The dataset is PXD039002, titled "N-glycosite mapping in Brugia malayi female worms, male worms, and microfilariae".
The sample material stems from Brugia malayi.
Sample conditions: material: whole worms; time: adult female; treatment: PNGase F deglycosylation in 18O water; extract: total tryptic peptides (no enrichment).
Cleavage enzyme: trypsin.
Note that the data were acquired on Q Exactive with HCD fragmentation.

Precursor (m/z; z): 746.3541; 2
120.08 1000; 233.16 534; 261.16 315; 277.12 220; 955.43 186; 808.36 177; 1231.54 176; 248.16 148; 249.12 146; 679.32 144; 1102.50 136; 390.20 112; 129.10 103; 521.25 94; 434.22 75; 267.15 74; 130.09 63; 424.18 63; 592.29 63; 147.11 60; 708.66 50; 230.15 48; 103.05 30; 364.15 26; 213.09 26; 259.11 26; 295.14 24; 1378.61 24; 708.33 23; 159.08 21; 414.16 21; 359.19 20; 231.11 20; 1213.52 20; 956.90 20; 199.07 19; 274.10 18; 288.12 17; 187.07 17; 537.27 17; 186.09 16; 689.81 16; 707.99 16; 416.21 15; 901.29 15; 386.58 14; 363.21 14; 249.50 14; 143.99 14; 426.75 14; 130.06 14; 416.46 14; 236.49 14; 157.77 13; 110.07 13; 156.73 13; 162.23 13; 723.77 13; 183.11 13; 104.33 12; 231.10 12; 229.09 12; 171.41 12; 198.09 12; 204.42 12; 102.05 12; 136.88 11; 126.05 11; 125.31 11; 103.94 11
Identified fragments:
ion	m/z
immonium E	102.05
immonium F	120.08
y(1)-H2O	129.10
y(1)-NH3	130.09
y(1)	147.11
int. SA	159.08
int. GE	187.07
int. ET-H2O	213.09
y(2)-H2O	230.15
int. ET	231.10
a(2)	233.16
y(2)	248.16
int. FE-CO	249.12
int. FE-H2O	259.11
b(2)	261.16
int. FF-CO	267.15
int. SGE	274.10
int. FE	277.12
int. ESA	288.12
int. FF	295.14
y(3)-H2O	359.19
int. FES	364.15
b(3)	390.20
y(4)-H2O	416.21
int. FEF	424.18
y(4)	434.22
y(5)	521.25
b(4)	537.27
y(6)	592.29
y(7)	679.32
y(12)^2	689.81
y(8)	808.36
y(9)	955.43
y(10)	1102.50
y(11)	1231.54
y(12)	1378.61
Leading candidate: IFEFFESASGETK
ID confidence: 99%
Next best: none in contention
Modifications: none | Chemical formula: C69H98N14O23 | Monoisotopic mass: 1490.6929 Da | Explained intensity: 89% | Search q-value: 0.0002 | Source protein: Polyprotein allergen nematode domain-containing protein (Bma-npa-1, A0A4E9FPK7) | Location: 3165-3177 | Protein's organism: Brugia malayi | Observed mass: 1490.694 Da | Stretches of unproven order: G10-E11